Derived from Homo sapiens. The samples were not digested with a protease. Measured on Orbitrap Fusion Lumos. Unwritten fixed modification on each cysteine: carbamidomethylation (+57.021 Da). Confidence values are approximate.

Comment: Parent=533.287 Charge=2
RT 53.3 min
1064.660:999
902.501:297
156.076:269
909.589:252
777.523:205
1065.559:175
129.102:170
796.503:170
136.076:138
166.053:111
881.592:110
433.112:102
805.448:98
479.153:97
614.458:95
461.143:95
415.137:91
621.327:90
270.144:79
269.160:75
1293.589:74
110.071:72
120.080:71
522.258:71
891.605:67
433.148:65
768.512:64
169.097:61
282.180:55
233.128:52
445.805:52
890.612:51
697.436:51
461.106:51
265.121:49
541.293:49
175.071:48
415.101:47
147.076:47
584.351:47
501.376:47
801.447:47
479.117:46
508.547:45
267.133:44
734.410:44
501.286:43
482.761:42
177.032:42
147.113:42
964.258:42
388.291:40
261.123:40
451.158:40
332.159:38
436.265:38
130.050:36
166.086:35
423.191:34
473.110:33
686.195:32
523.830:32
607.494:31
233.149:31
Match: YPALVVEKM[Oxidation], probability 99%
Modified residues: oxidation on M9
Elemental formula: C49H80N10O14S
Calculated monoisotopic mass: 1064.5576 Da
Bonds covered: 7 of 8
Species: Homo sapiens
Measured neutral mass: 1064.559 Da
Matched peaks:
166.053 y1 +M[Oxidation]
423.191 y3 +EK
522.258 y4 +V
621.327 y5 +V
734.410 y6 +L
805.448 y7 +A
902.501 y8 +P
261.123 b2 +YP
332.159 b3 +A
233.128 a2
501.286 parent-64^2
1065.559 parent
136.076 imm Y
Likely interfering peptide: SSLYIILKK/2 at m/z 532.84, with y1 147.113, b2 175.071, y3 388.291, y4 501.376, y5 614.458, y6 777.523, y7 890.612